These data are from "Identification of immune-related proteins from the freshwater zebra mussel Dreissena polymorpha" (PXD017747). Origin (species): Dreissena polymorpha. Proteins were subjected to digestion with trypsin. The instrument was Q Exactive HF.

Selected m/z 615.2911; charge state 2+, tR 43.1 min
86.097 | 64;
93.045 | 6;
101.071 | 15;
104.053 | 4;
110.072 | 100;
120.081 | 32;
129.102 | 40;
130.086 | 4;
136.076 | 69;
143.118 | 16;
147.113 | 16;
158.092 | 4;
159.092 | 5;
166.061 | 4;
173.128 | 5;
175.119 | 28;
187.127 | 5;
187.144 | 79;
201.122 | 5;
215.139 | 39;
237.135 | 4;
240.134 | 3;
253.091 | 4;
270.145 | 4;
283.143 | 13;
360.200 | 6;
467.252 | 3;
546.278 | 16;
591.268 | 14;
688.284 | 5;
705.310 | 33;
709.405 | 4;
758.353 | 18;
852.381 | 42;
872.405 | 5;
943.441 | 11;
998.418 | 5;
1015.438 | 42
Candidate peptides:
1. TLYFNGC[Propionamide]GQR (moderate, 75%)
Matched peaks: {"175.119": "y1+", "360.200": "y3+", "591.268": "y5+", "705.310": "y6+", "852.381": "y7+", "1015.438": "y8+", "215.139": "b2+", "158.092": "y1-NH3+", "688.284": "y6-NH3+", "998.418": "y8-NH3+", "187.144": "a2+", "86.097": "L/I immonium", "101.071": "Q immonium", "120.081": "F immonium", "136.076": "Y immonium"}